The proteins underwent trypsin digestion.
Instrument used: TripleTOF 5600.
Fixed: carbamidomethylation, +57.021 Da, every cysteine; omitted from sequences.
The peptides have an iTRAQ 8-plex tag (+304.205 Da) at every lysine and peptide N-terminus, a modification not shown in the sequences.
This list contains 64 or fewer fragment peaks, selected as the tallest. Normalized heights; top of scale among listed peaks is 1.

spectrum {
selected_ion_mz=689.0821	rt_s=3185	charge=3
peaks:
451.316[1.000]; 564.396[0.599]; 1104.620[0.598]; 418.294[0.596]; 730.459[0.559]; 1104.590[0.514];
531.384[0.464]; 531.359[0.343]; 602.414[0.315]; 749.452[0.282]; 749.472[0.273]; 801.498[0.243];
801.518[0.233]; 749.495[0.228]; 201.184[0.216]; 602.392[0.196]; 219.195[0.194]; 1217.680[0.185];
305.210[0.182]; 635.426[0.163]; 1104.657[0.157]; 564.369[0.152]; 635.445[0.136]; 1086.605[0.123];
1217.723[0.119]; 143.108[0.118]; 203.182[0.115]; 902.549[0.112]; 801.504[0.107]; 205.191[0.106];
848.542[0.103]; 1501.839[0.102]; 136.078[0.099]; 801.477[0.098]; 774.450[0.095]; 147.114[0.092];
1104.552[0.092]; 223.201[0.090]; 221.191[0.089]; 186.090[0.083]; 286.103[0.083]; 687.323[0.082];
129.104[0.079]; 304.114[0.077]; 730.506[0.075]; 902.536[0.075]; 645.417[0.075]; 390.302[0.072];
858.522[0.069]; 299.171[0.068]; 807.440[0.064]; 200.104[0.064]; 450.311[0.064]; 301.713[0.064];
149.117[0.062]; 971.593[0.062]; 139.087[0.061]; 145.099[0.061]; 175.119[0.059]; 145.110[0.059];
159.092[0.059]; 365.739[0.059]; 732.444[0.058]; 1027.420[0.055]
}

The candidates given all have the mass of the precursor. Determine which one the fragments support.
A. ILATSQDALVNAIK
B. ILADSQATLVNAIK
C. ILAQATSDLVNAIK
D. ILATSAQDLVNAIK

Answer: C
Ion types: b and y; matched: 11 for A, 11 for B, 13 for C and 11 for D.

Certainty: 99%
Fragment matches: y1 at 451.316 | y2 at 564.396 | b8 at 1104.620 | b1 at 418.294 | b4 at 730.459 | b2 at 531.384 | b3 at 602.414 | y4 at 749.472 | b5 at 801.518 | whole tag at 305.210 | y3 at 635.445 | b8-18 at 1086.605 | b9 at 1217.723 | b6 at 902.549 | y5 at 848.542 | b12 at 1501.839 | internal TSD-18 at 286.103 | internal TSD at 304.114 | a1 at 390.302 | internal NAI at 299.171 | b7-18 at 971.593 | y4-17 at 732.444